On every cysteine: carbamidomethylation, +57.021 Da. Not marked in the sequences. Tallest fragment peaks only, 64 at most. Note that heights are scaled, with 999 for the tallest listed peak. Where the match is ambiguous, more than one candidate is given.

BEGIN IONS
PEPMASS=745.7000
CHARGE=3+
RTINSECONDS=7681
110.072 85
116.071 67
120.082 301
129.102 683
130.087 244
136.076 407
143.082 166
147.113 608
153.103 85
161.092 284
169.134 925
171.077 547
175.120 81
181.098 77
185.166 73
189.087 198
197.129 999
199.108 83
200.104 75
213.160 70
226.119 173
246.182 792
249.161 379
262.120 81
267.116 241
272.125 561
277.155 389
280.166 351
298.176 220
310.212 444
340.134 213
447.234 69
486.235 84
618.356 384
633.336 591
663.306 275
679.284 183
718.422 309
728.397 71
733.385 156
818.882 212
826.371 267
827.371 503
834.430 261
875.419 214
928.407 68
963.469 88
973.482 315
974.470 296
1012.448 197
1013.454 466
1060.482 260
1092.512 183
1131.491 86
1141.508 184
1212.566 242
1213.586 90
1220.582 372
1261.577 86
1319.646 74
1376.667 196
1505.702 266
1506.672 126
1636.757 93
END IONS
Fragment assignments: y1 +K = 147.113, y2 +V = 246.182, y5 +TRD = 618.356, y6 +D = 733.385, y7 +T = 834.430, y8 +E = 963.469, y9 +E = 1092.512, y10 +Q = 1220.582, y11 +V = 1319.646, y12 +G = 1376.667, y13 +E = 1505.702, y14 +M = 1636.757, y14++ = 818.882, y15++ +I = 875.419, y17++ +PV = 973.482, b2 +TS = 189.087, y1-H2O = 129.102, y1-NH3 = 130.087, b2-H2O = 171.077, b3-H2O = 272.125, a2 = 161.092, int. TPV-H2O = 280.166, int. TPV = 298.176, int. PVI = 310.212
Call: TSTPVIMEGVQEETDTRDVK
Estimated confidence: high, 99%
Modified residues: none; Formula: C92H155N25O37S; Theoretical neutral mass: 2234.0736 Da; Source protein: Biorientation of chromosomes in cell division protein 1-like 1 (BOD1L1, Q8NFC6); Protein's organism: Homo sapiens; Order taken from the database: T1-S2, P4-V5, T16-D18

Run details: The sample was obtained from Homo sapiens. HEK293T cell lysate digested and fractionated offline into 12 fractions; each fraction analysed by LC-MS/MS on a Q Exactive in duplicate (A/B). Sample conditions: strain: HEK293T; material: cells; method: Q Exactive, data-dependent MS/MS. Peptides were produced with trypsin as the protease. These are HCD spectra.